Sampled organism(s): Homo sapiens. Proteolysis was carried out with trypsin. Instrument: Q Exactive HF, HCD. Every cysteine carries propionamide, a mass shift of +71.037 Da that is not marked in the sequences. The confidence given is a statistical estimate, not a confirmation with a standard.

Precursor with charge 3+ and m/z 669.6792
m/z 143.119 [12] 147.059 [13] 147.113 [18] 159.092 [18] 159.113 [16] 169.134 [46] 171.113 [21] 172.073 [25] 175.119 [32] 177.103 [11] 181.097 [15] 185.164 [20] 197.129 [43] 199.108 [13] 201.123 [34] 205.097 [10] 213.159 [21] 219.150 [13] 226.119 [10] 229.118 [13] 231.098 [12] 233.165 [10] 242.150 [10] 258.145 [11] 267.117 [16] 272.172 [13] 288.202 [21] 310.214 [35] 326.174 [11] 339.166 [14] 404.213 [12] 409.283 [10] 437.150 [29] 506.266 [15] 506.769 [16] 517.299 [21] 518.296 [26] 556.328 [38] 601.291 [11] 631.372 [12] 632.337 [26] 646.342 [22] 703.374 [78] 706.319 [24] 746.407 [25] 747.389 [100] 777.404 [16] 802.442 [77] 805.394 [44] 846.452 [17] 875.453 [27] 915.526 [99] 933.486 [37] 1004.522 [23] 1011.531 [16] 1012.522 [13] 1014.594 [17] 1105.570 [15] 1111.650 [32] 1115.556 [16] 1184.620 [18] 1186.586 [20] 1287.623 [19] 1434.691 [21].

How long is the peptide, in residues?
18 residues long.

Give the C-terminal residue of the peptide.
The residue is lysine (K).

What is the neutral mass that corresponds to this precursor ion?
Using (m/z − 1.00728) × 3, the mass is 2006.016 Da.

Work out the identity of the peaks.
143.119  a2
147.113  y1
171.113  b2
258.145  y2-H2O
404.213  y3
437.150  int CFD
517.299  y4
646.342  y5
706.319  b6
747.389  y6
805.394  b7
846.452  y7
933.486  y8
1004.522  y9
1105.570  y10
1184.620  y11-H2O

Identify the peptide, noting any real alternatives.
LGVCFDVPTASVTEIQEK
Confidence: 99%

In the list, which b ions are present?
b2, b6 and b7.

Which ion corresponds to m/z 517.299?
That peak, m/z 517.299, is y4: the last 4 residues (IQEK), charge 1+.

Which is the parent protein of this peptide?
Nucleolar RNA helicase 2 (DDX21, Q9NR30), residues 679 to 696.